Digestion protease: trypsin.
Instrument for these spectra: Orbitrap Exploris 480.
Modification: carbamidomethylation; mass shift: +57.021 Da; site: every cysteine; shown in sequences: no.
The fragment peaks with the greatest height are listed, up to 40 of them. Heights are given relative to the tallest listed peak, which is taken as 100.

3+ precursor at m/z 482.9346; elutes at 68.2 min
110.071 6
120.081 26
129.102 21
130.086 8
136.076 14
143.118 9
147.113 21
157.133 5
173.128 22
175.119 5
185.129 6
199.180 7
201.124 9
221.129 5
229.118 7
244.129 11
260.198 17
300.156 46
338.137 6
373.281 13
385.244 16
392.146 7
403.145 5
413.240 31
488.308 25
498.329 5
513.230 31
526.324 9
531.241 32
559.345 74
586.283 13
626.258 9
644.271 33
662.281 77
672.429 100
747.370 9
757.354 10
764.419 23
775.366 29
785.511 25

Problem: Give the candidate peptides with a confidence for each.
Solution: KDEGTMILADLIK
Est. probability: 99%

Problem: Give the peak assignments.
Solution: 129.102 = y1-H2O+ | 130.086 = y1-NH3+ | 147.113 = y1+ | 157.133 = internal LA-CO | 185.129 = internal LA | 201.124 = internal DL-CO | 229.118 = internal DL | 244.129 = b2+ | 260.198 = y2+ | 300.156 = internal LAD | 373.281 = y3+ | 403.145 = internal DEGT | 413.240 = internal ILAD | 488.308 = y4+ | 513.230 = b5-H2O+ | 531.241 = b5+ | 559.345 = y5+ | 644.271 = b6-H2O+ | 662.281 = b6+ | 672.429 = y6+ | 747.370 = a7+ | 757.354 = b7-H2O+ | 775.366 = b7+ | 785.511 = y7+

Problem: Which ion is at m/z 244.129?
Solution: That peak, m/z 244.129, is b2+: the first 2 residues (KD), charge 1+.